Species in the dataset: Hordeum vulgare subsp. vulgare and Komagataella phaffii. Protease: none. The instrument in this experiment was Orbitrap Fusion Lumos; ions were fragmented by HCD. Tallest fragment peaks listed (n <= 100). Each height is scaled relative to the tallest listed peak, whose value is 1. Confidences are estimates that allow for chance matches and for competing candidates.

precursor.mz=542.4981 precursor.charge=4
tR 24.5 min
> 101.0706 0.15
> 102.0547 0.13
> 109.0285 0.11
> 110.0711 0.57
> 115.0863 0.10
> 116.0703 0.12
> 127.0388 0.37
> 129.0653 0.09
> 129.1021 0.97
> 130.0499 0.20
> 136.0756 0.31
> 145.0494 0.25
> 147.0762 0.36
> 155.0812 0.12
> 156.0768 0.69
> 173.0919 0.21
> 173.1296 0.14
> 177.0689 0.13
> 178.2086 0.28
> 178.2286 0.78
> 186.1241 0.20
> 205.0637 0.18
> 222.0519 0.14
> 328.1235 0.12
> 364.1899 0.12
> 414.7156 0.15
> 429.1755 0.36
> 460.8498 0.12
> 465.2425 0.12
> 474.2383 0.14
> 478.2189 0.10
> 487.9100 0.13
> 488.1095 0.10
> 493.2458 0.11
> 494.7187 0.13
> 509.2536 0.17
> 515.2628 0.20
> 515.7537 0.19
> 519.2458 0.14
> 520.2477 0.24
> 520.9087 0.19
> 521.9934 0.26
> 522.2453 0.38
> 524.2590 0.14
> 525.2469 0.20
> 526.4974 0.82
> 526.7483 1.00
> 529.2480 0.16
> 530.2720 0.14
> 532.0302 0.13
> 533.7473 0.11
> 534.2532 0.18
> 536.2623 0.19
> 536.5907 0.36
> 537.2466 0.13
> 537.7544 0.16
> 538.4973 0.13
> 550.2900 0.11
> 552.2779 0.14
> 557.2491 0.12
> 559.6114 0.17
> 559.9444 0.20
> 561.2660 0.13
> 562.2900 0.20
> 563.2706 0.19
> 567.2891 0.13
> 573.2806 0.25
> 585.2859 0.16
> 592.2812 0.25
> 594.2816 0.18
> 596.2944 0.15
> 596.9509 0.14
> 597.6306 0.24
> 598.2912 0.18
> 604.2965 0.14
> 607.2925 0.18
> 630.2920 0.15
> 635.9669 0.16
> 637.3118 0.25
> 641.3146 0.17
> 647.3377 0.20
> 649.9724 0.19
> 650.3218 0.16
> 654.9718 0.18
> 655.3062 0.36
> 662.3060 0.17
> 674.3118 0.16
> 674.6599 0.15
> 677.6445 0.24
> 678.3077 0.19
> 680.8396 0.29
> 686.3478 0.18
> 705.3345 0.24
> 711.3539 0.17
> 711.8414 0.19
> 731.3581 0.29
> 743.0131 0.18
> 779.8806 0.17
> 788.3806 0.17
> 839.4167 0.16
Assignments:
| m/z | ion |
|---|---|
| 526.7483 | p-CH4SO++++ M+1 |
| 526.4974 | p-CH4SO++++ |
| 156.0768 | y1 |
| 110.0711 | immonium H |
| 429.1755 | y4 |
| 655.3062 | y19+++ M+1 |
| 731.3581 | y14++ |
| 680.8396 | y13++ |
| 573.2806 | y11++ |
| 637.3118 | y12++ |
| 597.6306 | y17+++ |
| 559.9444 | y16+++ M+1 |
| 515.7537 | y10++ |
| 205.0637 | b2 |
| 654.9718 | y19+++ |
| 788.3806 | y15++ |
| 779.8806 | y15-NH3++ |
| 559.6114 | y16+++ |
| 635.9669 | y18+++ |
| 414.7156 | y8++ |
| 487.9100 | y14+++ |
| 177.0689 | a2 |
| 364.1899 | y7++ |
| 328.1235 | y3 |
| 465.2425 | y9++ |
Interpretation: M[+15.9949]GGDNTNTSKDTTTGKITGDH
Confidence in the match: 99%
Chemical formula: C84H139N27O38S
Theoretical neutral mass: 2165.9495 Da
Precursor error: +6.4 ppm
Species: Hordeum vulgare
Residues the ladder does not order: M1-G2, G15-I17, G19-D20